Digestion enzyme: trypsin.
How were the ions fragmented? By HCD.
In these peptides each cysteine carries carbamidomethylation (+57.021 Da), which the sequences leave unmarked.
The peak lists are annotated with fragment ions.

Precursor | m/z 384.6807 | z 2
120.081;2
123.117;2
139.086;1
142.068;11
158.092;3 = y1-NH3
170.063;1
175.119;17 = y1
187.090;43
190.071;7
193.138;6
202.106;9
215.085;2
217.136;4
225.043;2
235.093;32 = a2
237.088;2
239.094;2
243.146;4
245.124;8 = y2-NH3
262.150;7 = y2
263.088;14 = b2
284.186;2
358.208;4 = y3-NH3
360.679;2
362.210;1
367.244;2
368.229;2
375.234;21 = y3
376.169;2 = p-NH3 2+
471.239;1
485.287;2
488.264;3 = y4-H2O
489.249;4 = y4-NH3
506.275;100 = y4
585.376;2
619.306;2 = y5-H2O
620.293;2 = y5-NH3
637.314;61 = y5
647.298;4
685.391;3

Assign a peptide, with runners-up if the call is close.
MMMLSR, 0.99

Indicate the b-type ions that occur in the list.
b2.